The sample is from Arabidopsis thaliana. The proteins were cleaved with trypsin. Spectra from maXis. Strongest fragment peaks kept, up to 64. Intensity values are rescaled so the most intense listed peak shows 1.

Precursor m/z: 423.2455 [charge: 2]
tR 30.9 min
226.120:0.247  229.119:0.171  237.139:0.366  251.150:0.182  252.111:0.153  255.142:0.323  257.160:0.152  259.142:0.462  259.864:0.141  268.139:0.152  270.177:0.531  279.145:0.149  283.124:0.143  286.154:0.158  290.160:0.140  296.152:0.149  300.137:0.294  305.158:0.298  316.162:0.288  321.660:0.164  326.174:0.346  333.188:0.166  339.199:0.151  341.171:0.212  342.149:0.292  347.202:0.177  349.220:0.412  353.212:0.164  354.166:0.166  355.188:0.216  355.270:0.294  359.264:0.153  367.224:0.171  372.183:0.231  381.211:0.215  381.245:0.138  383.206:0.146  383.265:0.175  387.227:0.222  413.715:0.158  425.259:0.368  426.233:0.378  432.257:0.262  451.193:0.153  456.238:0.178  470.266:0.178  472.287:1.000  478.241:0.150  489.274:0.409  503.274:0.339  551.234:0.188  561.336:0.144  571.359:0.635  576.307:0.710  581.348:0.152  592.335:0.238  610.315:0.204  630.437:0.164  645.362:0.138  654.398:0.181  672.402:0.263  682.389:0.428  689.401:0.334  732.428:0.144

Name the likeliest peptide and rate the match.
1) GVISGVGTR | 99%

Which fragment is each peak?
333.188  y3
432.257  y4
489.274  y5
576.307  y6
689.401  y7
270.177  b3
259.142  y2-NH3
316.162  y3-NH3
339.199  b4-H2O

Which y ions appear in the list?
y3, y4, y5, y6 and y7.

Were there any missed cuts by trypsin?
Missed cleavages: none.

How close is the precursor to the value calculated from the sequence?
Calculation gives m/z 423.2456, hence an error of -0.3 ppm.